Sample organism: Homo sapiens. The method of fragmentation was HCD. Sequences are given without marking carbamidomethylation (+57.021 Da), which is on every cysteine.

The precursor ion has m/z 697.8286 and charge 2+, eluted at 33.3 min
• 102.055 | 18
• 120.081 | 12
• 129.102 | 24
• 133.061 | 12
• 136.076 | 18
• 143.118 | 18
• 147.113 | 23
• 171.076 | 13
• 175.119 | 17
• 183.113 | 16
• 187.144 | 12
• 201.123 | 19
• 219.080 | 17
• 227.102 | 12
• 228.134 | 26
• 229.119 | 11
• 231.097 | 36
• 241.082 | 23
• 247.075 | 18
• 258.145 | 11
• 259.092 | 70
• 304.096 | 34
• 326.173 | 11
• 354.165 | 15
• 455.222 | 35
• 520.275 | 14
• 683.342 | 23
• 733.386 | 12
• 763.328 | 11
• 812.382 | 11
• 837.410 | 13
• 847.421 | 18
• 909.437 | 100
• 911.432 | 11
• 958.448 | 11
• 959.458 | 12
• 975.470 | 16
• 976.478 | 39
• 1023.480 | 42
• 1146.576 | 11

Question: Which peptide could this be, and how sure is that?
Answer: EEINPEYMLEK
ID confidence: confident, 99%
Other candidates: -

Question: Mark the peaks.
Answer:
102.055: a1
129.102: y1-H2O
136.076: imm(Y)
147.113: y1
227.102: PE internal
228.134: IN internal
231.097: a2
241.082: b2-H2O
258.145: y2-H2O
259.092: b2
354.165: b3-H2O
455.222: y7^2
520.275: y4
683.342: y5
763.328: PEYMLE internal
812.382: y6
909.437: y7
1023.480: y8

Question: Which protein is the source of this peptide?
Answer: Exosome RNA helicase MTR4 (MTREX, P42285), residues 577 to 587.